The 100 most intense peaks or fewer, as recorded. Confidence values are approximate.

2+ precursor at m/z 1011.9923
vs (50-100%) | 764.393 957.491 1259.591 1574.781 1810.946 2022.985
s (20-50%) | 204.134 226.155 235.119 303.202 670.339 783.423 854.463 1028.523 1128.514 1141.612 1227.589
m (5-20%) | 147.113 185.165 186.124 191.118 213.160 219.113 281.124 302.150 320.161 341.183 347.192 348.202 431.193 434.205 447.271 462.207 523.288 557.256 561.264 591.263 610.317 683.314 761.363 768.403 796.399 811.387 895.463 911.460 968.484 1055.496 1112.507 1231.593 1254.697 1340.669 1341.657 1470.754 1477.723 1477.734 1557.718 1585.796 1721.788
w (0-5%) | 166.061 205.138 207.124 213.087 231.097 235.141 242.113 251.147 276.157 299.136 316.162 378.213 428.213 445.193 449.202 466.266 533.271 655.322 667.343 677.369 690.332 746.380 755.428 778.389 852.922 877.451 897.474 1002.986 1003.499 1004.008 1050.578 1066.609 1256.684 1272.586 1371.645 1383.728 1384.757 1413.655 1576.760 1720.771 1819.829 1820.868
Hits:
* FATEPHLVC(cam)GFPGSGYVGK (confident, 99%)
Intensity explained: 61% | Cleavages seen: 17 of 18 | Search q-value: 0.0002 | Source protein: Putative 3-isopropylmalate dehydratase (NVIE_009730, A0A060HNQ9) | Location: 4-22 | Measured neutral mass: 2021.970 Da | Residues whose order the peaks leave open: F1-A2
Fragment matches:
147.113 y1
204.134 y2
303.202 y3
466.266 y4
523.288 y5
610.317 y6
667.343 y7
764.393 y8
911.460 y9
968.484 y10
1128.514 y11
1227.589 y12
1340.669 y13
1477.723 y14
1574.781 y15
219.113 b2
320.161 b3
449.202 b4
683.314 b6
796.399 b7
895.463 b8
1055.496 b9
1112.507 b10
1259.591 b11
1413.655 b13
1557.718 b15
1720.771 b16
1819.829 b17
186.124 y2-H2O
746.380 y8-H2O
302.150 b3-H2O
431.193 b4-H2O
778.389 b7-H2O
877.451 b8-H2O
191.118 a2
655.322 a6
768.403 a7
1231.593 a11
1002.986 prec-H2O^2
2022.985 prec
185.165 internal LV-CO
207.124 internal PH-CO
213.087 internal TE-H2O
213.160 internal LV
231.097 internal TE
235.119 internal PH
242.113 internal PGS
299.136 internal PGSG
348.202 internal PHL
447.271 internal PHLV
561.264 internal PGSGYV
205.138 y2 M+1

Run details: Biological source: Nitrososphaera viennensis EN76. Sample conditions: strain: EN76; material: cells; treatment: copper limitation (TETA chelator); time: 13 days; extract: TRIzol protein extract. Proteins were proteolysed with trypsin. The spectra were recorded on Q Exactive Plus. These are deconvoluted peaks, so an ion of higher charge, the precursor included, can appear at its 1+ m/z.